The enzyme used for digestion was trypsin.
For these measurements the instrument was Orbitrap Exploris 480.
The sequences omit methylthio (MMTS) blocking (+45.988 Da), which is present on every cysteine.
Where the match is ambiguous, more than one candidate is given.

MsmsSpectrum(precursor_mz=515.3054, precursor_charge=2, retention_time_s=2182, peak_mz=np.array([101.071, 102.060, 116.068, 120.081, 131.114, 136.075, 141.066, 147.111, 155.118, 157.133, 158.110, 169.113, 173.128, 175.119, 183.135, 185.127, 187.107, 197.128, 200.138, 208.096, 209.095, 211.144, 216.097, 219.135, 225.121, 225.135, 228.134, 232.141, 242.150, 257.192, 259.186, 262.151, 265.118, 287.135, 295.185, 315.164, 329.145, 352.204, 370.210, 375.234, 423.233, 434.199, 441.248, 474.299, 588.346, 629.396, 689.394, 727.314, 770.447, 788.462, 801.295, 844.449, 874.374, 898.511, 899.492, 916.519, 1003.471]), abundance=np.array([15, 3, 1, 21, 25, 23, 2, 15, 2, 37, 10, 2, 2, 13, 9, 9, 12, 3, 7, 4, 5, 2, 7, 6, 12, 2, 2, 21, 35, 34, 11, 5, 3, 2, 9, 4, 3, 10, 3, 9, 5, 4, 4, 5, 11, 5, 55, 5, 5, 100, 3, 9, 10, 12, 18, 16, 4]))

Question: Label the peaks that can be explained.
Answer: 101.071 = imm. Q; 175.119 = y1; 200.138 = int. QV-CO; 216.097 = int. TN; 225.121 = b2-NH3; 228.134 = int. QV; 242.150 = b2; 262.151 = y2; 315.164 = int. VTN; 375.234 = y3; 474.299 = y4; 588.346 = y5; 689.394 = y6; 770.447 = y7-H2O; 788.462 = y7; 898.511 = y8-H2O; 899.492 = y8-NH3; 916.519 = y8

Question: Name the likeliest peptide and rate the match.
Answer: IQVTNVLSR
P(correct): 0.99

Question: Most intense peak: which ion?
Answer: What appears at m/z 788.462 is y7, namely the last 7 residues (VTNVLSR), charge 1+.

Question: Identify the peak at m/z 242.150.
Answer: That's b2 at m/z 242.150, in other words the first 2 residues (IQ), charge 1+.